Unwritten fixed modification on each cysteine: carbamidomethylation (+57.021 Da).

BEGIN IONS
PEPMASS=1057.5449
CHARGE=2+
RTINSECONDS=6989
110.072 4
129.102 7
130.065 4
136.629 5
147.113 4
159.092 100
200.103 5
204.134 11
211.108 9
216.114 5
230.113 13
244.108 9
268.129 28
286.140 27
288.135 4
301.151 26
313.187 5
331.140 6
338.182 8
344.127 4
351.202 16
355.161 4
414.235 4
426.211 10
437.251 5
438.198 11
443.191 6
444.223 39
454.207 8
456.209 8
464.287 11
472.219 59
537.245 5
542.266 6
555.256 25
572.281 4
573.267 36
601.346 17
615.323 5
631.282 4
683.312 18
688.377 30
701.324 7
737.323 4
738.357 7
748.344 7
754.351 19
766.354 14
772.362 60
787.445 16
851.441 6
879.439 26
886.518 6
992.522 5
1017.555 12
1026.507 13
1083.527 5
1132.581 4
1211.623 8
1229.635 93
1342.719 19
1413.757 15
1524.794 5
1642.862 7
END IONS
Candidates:
- [Formyl]-ISGWTQALPDMVVSHLFGK (90%)
Chemical formula: C97H148N24O27S; Monoisotopic mass: 2113.0666 Da; Matched intensity: 85%; Bonds covered: 16 of 18; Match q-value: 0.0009; Protein match: Protein NDRG1 (NDRG1, Q92597); Position in protein: 180-198; Taxon: Homo sapiens; Measured neutral mass: 2113.075 Da
Marked peaks:
m/z 110.072: imm H
m/z 129.102: y1-H2O
m/z 147.113: y1
m/z 159.092: imm W
m/z 200.103: int QA
m/z 204.134: y2
m/z 211.108: b2-H2O
m/z 216.114: int GW-CO
m/z 230.113: int TQ
m/z 244.108: int GW
m/z 268.129: b3-H2O
m/z 286.140: b3
m/z 288.135: int WT
m/z 301.151: int TQA
m/z 313.187: int QAL
m/z 331.140: int SGW
m/z 338.182: int SHL
m/z 344.127: int PDM
m/z 351.202: y3
m/z 414.235: int TQAL
m/z 437.251: int VSHL
m/z 444.223: a4
m/z 454.207: b4-H2O
m/z 464.287: y4
m/z 472.219: b4
m/z 542.266: int PDMVV
m/z 555.256: b5-H2O
m/z 573.267: b5
m/z 601.346: y5
m/z 615.323: y11 2+
m/z 683.312: b6-H2O
m/z 688.377: y6
m/z 701.324: b6
m/z 754.351: b7-H2O
m/z 772.362: b7
m/z 787.445: y7
m/z 886.518: y8
m/z 1017.555: y9
m/z 1132.581: y10
m/z 1211.623: y11-H2O
m/z 1229.635: y11
m/z 1342.719: y12
m/z 1413.757: y13
m/z 1524.794: y14-NH3
m/z 1642.862: y15

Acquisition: Origin (species): Homo sapiens. The sample: strain: VCaP; material: prostate cancer cell line. Proteins were proteolysed with trypsin. Fragment spectra were generated by HCD and measured on Q Exactive Plus.